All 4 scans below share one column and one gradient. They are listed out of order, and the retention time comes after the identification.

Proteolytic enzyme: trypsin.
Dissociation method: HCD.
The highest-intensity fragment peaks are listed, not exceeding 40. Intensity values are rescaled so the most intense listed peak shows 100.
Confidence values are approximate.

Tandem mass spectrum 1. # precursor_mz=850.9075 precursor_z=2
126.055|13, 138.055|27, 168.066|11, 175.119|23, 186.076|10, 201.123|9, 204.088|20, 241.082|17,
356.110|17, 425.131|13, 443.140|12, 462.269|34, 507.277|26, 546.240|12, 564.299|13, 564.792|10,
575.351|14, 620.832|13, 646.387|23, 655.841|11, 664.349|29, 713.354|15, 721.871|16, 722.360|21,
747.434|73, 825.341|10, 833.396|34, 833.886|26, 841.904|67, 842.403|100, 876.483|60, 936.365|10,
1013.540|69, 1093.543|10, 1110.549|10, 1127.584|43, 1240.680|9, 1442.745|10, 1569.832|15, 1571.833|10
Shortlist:
1) EEDSLNHETAISSLR | 0.99
Annotated peaks:
m/z 842.403: prec-17^2
m/z 747.434: y7
m/z 1013.540: y9
m/z 841.904: prec-18^2
m/z 876.483: y8
m/z 1127.584: y10
m/z 462.269: y4
m/z 664.349: y12^2
m/z 507.277: y9^2
m/z 175.119: y1
m/z 646.387: y6
m/z 356.110: b3-18
m/z 241.082: b2-18
m/z 721.871: y13^2
m/z 713.354: y13-17^2
m/z 575.351: y5
m/z 564.299: y10^2
m/z 620.832: y11^2
m/z 443.140: b4-18
m/z 655.841: y12-17^2
m/z 936.365: b8-18
m/z 1442.745: y13
m/z 825.341: b7
m/z 1110.549: y10-17
m/z 1240.680: y11
m/z 201.123: int(SL)
Eluted at 30.9 min

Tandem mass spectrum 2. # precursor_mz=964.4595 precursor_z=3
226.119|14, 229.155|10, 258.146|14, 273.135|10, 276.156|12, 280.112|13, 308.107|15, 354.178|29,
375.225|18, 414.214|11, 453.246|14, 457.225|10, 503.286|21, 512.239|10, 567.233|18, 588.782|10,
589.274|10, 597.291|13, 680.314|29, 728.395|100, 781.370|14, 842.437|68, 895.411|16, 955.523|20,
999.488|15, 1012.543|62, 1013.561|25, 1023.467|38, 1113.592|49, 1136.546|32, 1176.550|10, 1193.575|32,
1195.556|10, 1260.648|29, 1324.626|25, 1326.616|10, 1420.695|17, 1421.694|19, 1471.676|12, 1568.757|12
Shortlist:
1) NWEHITNQIGMFC[Carbamidomethyl]FTGINPQQVEK | 0.99
Annotated peaks:
m/z 728.395: y6
m/z 842.437: y7
m/z 1012.543: y9
m/z 1113.592: y10
m/z 1023.467: b8
m/z 1136.546: b9
m/z 1193.575: b10
m/z 1260.648: y11
m/z 354.178: int(PQQ)
m/z 680.314: b5
m/z 1324.626: b11
m/z 503.286: y4
m/z 955.523: y8
m/z 1421.694: y12 M+1
m/z 567.233: b4
m/z 375.225: y3
m/z 1420.695: y12
m/z 895.411: b7
m/z 308.107: int(FC[Carbamidomethyl])
m/z 781.370: b6
m/z 258.146: y2-18
m/z 453.246: int(INPQ)
m/z 226.119: int(PQ)
m/z 597.291: b10^2
m/z 280.112: int(FC[Carbamidomethyl]-28)
m/z 276.156: y2
m/z 1471.676: b12
m/z 1176.550: b10-17
m/z 512.239: b8^2
m/z 588.782: b10-17^2
m/z 273.135: a2
Eluted at 70.5 min

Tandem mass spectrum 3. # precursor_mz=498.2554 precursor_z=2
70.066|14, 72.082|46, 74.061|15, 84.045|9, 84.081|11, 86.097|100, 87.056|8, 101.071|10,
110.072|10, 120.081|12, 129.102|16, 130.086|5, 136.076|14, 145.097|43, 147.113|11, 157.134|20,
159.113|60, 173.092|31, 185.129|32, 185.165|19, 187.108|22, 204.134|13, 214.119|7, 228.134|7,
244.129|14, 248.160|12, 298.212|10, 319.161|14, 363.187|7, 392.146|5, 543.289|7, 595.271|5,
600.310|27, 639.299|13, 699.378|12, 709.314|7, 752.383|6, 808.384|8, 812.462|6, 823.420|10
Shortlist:
1) TAAIFEDTK | 0.99
Annotated peaks:
m/z 86.097: Imm-L/I
m/z 145.097: a2
m/z 173.092: b2
m/z 129.102: y1-18
m/z 74.061: a1
m/z 244.129: b3
m/z 639.299: y5
m/z 248.160: y2
m/z 120.081: Imm-F
m/z 84.081: Imm-K-17
m/z 147.113: y1
m/z 823.420: y7
m/z 84.045: Imm-E-18
m/z 363.187: y3
m/z 752.383: y6
m/z 130.086: y1-17
m/z 392.146: int(FED)
Likely interfering peptide: IALVGPNGAGK, charge 2, m/z 498.80; its peaks: b2 185.129, y2 204.134, b3 298.212, y6 543.289, y7 600.310, y8 699.378, y9 812.462
Eluted at 24.2 min

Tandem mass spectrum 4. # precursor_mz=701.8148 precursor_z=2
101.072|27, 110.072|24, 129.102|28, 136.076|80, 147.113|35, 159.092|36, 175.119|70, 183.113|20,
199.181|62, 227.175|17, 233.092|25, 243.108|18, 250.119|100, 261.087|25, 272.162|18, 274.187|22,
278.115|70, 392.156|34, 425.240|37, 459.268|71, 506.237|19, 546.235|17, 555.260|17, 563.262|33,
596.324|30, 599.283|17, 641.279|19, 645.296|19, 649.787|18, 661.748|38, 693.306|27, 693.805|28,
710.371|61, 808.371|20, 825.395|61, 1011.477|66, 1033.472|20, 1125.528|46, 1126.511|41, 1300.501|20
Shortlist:
1) NYNWDNHGQVR | 0.99
Annotated peaks:
m/z 250.119: a2
m/z 136.076: Imm-Y
m/z 459.268: y4
m/z 278.115: b2
m/z 175.119: y1
m/z 1011.477: y8
m/z 710.371: y6
m/z 825.395: y7
m/z 1125.528: y9
m/z 159.092: Imm-W
m/z 392.156: b3
m/z 563.262: y9^2
m/z 596.324: y5
m/z 693.805: prec-17^2 M+1
m/z 101.072: Imm-Q
m/z 693.306: prec-17^2
m/z 261.087: b2-17
m/z 110.072: Imm-H
m/z 274.187: y2
m/z 808.371: y7-17
m/z 506.237: y8^2
Eluted at 20.6 min